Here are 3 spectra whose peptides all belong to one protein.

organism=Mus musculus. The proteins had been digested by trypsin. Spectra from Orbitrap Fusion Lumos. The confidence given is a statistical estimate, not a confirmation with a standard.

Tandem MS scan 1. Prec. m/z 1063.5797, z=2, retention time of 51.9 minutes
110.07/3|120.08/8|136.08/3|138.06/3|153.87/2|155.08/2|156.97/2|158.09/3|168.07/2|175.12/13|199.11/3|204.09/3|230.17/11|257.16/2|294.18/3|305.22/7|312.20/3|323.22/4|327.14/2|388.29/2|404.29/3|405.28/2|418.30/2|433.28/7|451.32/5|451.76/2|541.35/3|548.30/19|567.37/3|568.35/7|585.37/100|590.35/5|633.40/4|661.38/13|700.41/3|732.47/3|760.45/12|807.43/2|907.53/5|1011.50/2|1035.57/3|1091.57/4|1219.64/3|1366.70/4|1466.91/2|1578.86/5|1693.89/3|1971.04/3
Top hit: (+304.21)-QDLVFQYVEDPTIVR [0.99]
Peaks accounted for: 120.08 -> imm F, 136.08 -> imm Y, 158.09 -> y1-17, 175.12 -> y1, 199.11 -> internal PT, 257.16 -> y2-17, 294.18 -> internal PTI-18, 305.22 -> cleaved tag, 312.20 -> internal PTI, 405.28 -> a1, 433.28 -> b1, 548.30 -> b2, 567.37 -> y5-18, 568.35 -> y5-17, 585.37 -> y5, 633.40 -> a3, 661.38 -> b3, 700.41 -> y6, 760.45 -> b4, 907.53 -> b5, 1035.57 -> b6, 1091.57 -> y9, 1219.64 -> y10, 1366.70 -> y11, 1578.86 -> y13, 1693.89 -> y14

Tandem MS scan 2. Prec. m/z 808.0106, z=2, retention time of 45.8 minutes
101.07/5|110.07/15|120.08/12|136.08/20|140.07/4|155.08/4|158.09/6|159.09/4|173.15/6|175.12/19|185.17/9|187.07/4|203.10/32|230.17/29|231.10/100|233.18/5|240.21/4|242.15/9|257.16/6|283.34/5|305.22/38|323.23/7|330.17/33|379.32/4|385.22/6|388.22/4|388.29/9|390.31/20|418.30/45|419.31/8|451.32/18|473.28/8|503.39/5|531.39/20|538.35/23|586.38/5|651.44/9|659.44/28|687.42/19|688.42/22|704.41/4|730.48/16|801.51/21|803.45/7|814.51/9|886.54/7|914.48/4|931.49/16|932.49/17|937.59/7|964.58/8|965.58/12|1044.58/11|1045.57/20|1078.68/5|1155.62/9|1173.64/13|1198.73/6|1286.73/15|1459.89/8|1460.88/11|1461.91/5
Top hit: (+304.21)-LLQAAYLSK(+304.21) [0.99]
Peaks accounted for: 101.07 -> imm Q, 136.08 -> imm Y, 305.22 -> cleaved tag, 390.31 -> a1, 418.30 -> b1, 451.32 -> y1, 503.39 -> a2, 531.39 -> b2, 538.35 -> y2, 651.44 -> y3, 659.44 -> b3, 730.48 -> b4, 814.51 -> y4, 964.58 -> b6

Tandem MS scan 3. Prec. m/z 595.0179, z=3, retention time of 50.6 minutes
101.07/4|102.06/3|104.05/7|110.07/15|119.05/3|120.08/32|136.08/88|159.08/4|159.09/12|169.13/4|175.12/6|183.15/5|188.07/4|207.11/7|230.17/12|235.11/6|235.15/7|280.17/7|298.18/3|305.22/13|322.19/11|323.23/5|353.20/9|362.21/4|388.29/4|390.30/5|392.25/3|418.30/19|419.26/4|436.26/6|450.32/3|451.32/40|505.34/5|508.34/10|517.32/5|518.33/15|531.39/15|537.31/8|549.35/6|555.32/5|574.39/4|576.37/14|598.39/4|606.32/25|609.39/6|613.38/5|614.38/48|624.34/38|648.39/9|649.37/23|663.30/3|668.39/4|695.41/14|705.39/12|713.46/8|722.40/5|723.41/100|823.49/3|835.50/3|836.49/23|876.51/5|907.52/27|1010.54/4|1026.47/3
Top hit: (+304.21)-MTSVIAYVYK(+304.21) [0.99]
Peaks accounted for: 104.05 -> imm M, 136.08 -> imm Y, 207.11 -> internal AY-28, 235.11 -> internal AY, 305.22 -> cleaved tag, 436.26 -> b1, 451.32 -> y1, 537.31 -> b2, 606.32 -> b3-18, 614.38 -> y2, 624.34 -> b3, 695.41 -> a4, 705.39 -> b4-18, 713.46 -> y3, 723.41 -> b4, 836.49 -> b5, 876.51 -> y4, 907.52 -> b6

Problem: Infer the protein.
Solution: Plexin-A4 (Plxna4, Q80UG2).